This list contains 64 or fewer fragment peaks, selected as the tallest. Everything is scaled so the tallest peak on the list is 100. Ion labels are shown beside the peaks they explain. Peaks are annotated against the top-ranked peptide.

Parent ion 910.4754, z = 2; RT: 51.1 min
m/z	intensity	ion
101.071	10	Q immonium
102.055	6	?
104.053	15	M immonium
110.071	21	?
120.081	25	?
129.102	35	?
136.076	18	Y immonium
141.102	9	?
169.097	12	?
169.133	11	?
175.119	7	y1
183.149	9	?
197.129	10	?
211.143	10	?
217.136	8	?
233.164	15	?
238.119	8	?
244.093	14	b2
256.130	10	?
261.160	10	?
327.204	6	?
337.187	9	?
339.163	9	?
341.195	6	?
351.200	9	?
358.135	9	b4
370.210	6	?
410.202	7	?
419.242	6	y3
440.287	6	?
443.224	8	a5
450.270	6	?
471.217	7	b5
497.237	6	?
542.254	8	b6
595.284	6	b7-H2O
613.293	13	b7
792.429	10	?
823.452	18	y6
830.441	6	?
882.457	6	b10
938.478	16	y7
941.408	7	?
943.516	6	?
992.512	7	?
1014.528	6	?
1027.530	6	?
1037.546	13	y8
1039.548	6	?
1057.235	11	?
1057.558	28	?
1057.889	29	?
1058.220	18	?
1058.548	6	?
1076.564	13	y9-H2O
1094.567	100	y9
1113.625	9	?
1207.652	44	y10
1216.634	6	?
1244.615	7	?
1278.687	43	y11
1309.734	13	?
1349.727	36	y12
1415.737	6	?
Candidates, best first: {"DQGGLAAIGVDYLQLMR": "very strong"}
Mods: none
Elemental formula: C79H130N22O25S
Calculated mass: 1818.9298 Da
Precursor error: +3.5 ppm
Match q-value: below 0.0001
Neutral mass: 1818.936 Da
Stretches of unproven order: D1-Q2, Y12-Q14, L15-M16

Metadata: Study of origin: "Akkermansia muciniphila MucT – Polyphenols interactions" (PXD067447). Sampled organism(s): Akkermansia muciniphila ATCC BAA-835. Sample conditions: strain: MucT (ATCC BAA-835); material: cells; medium: basal medium; treatment: vehicle control; time: 21 h. For digestion, trypsin was used. Acquisition details: instrument Orbitrap Exploris 480, fragmentation HCD.